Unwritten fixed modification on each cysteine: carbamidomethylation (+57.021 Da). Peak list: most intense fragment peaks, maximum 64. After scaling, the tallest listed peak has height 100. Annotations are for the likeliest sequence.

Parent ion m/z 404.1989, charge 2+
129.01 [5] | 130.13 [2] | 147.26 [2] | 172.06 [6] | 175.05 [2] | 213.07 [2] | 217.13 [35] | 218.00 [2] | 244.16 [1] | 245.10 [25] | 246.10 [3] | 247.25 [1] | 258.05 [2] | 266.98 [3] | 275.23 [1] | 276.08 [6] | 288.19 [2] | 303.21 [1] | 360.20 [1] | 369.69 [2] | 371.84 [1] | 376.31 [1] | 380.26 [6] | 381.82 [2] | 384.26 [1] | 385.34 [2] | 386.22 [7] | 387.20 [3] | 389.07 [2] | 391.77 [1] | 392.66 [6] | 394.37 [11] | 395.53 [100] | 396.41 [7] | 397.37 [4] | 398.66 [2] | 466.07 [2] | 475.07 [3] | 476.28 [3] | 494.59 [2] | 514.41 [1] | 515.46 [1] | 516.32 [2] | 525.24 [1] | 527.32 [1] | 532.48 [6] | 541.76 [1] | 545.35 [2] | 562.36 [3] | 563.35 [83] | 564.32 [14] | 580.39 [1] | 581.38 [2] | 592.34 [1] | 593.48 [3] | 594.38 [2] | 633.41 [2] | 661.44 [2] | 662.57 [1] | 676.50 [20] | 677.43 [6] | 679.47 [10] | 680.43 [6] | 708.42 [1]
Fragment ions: 147.26: y_1 +K; 563.35: y_5; 245.10: b_2 +ED; 129.01: y_1-18; 276.08: y_2-18; 545.35: y_5-18; 217.13: a_2; 395.53: precursor-18^2; 564.32: y_5 13C
Candidate sequences:
- EDVAVM[Oxidation]K (65%)
- something else (35%)
Observed mass: 806.383 Da

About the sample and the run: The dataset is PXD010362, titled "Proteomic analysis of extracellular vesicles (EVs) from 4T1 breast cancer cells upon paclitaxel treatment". Origin (species): Mus musculus. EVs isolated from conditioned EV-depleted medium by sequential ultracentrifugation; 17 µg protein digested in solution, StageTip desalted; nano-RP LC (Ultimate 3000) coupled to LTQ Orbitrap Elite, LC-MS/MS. Conditions of this sample: strain: 4T1; material: extracellular vesicles; treatment: paclitaxel; time: 72 h; medium: EV-depleted medium with 5% FBS. The data come from LTQ Orbitrap Elite. The fragment scans are low resolution (about ±0.5 m/z).